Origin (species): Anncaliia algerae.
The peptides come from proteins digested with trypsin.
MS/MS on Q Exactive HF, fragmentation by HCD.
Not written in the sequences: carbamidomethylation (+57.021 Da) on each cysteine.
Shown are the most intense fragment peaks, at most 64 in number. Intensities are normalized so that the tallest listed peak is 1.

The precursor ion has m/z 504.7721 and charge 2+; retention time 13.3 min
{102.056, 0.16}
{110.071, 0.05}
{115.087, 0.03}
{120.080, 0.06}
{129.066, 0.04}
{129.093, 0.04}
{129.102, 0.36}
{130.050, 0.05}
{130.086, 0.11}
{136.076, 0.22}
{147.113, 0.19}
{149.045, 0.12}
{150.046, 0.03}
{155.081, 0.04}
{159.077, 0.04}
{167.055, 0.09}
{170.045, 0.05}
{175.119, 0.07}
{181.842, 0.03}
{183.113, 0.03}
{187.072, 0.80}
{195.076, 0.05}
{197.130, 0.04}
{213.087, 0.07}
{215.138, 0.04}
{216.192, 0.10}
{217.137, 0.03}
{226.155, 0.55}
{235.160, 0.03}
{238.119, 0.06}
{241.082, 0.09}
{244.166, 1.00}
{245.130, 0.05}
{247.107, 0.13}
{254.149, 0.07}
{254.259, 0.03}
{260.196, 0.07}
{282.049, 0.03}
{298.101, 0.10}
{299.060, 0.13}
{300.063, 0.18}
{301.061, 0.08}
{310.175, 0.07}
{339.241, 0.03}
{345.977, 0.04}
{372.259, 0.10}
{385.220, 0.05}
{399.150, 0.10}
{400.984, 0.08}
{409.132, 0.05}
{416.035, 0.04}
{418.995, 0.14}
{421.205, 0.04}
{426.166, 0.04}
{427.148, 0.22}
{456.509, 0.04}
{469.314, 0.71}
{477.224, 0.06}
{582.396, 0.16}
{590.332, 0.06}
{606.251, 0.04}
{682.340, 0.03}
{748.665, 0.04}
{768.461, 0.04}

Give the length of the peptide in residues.
Peptide length = 9 residues.

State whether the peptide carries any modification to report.
The answer is yes: cyclisation to pyroglutamate on the N-terminus.

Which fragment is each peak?
147.113 = y1 +K, 244.166 = y2 +P, 372.259 = y3 +K, 469.314 = y4 +P, 235.160 = y4++, 582.396 = y5 +I, 768.461 = y7 +GE, 241.082 = b2 +[-17.0265]-QE, 298.101 = b3 +G, 427.148 = b4 +E, 129.102 = y1-H2O, 130.086 = y1-NH3, 226.155 = y2-H2O, 409.132 = b4-H2O, 213.087 = a2, 399.150 = a4, 339.241 = internal IPK, 102.056 = immonium E

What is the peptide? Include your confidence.
  [-17.0265]-QEGEIPKPK (0.99)

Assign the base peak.
For m/z 244.166, the assignment is y2: the last 2 residues (PK), charge 1+.

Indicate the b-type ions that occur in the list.
b2, b3 and b4.